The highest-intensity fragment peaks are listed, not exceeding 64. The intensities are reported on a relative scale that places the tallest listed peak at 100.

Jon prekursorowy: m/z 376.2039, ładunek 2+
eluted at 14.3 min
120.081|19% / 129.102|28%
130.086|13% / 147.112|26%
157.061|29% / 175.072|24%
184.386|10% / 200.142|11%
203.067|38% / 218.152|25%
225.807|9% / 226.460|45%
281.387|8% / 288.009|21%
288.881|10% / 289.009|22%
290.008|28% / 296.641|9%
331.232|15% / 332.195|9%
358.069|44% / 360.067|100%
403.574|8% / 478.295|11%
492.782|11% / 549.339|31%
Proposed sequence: SDAFLAK [almost certain]
Molecular formula: C34H54N8O11
Theoretical neutral mass: 750.3912 Da
Mass error: +2.7 ppm
Measured neutral mass: 750.393 Da
Peak identities:
120.081|19% Imm-F / 129.102|28% y1-H2O
130.086|13% y1-NH3 / 147.112|26% y1
157.061|29% ? / 175.072|24% a2
184.386|10% ? / 200.142|11% ?
203.067|38% b2 / 218.152|25% y2
225.807|9% ? / 226.460|45% ?
281.387|8% ? / 288.009|21% ?
288.881|10% ? / 289.009|22% ?
290.008|28% ? / 296.641|9% ?
331.232|15% y3 / 332.195|9% int AFL
358.069|44% ? / 360.067|100% ?
403.574|8% ? / 478.295|11% y4
492.782|11% ? / 549.339|31% y5

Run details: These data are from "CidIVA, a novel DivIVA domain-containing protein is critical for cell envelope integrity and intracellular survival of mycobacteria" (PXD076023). Sample conditions: organism: Mycobacterium smegmatis; material: cell lysate immunoprecipitate; treatment: anti-FLAG pull-down; time: 12 h growth. Digestion: trypsin. Instrument and fragmentation method: orbitrap, HCD.